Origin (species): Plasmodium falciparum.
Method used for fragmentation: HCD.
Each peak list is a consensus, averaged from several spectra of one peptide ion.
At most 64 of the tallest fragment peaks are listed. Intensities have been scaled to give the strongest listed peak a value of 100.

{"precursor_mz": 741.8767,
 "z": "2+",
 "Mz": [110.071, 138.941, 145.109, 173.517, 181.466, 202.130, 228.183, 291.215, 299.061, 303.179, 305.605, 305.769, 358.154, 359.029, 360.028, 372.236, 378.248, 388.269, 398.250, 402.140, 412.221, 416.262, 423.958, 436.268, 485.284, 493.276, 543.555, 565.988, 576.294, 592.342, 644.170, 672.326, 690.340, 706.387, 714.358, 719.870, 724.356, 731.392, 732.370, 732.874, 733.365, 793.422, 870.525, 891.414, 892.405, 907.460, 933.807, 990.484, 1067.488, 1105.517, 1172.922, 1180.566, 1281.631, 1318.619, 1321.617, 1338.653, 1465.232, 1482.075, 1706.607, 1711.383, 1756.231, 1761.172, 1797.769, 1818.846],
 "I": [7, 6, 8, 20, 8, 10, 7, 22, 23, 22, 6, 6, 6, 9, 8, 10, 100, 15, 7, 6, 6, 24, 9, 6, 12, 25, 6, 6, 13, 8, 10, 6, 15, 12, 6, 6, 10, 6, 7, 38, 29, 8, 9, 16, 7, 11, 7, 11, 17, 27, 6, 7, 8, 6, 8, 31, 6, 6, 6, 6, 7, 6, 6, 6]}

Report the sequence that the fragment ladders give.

The neutral mass of the precursor (m/z 741.8767, 2+) is 1481.739 Da.

In the y series, reading runs from the C-terminus and begins at water plus a proton (19.018):
y1 291.215: +272.197 = K(+144.10)
y2 378.248: +87.033 = S
y3 493.276: +115.028 = D
y4 592.342: +99.066 = V
y5 706.387: +114.045 = N
y6 793.422: +87.035 = S
y7 907.460: +114.038 = N
y? 1067.488: +160.028 = a gap that may be C + G (this step gives no order)
y? 1180.566: +113.078 = L/I
y? 1281.631: +101.065 = T
What remains between the final y ion and the whole peptide (MH+)? 201.12 = G with the terminal +144.10

Series: b; read from: N-terminus; start: a proton (1.007):
b1 202.130: +201.123 = G with the terminal +144.10
b2 303.179: +101.049 = T
b3 416.262: +113.083 = L/I
b? 576.294: +160.032 = a gap that may be C + G (this step gives no order)
b? 690.340: +114.046 = N
b? 891.414: +201.074 = a gap that may be N + S (this step gives no order)
b? 990.484: +99.070 = V
b? 1105.517: +115.033 = D
From the last b ion up to MH+ less water: 359.22 = a gap that may be K(+144.10) + S (this step gives no order)

Combined: [iTRAQ4plex]-GTL<gap 160.032>NSNVDSK[iTRAQ4plex]. These steps give only the mass of each gap. L is written for L/I.

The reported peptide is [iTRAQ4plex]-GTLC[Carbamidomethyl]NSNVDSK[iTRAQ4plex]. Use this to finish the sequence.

- C[Carbamidomethyl]: calculated 160.031, observed 160.032
Whole peptide: calculated 1481.739 Da, measured 1481.739.

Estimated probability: 99%
Marked peaks: 291.215 y1, 378.248 y2, 493.276 y3, 592.342 y4, 706.387 y5, 793.422 y6, 907.460 y7, 1067.488 y8, 1180.566 y9, 1281.631 y10, 202.130 b1, 303.179 b2, 416.262 b3, 576.294 b4, 690.340 b5, 891.414 b7, 990.484 b8, 1105.517 b9, 398.250 b3-H2O, 672.326 b5-H2O, 388.269 a3, 732.874 prec-H2O++, 733.365 prec-NH3++, 145.109 tag ion, 892.405 b7 13C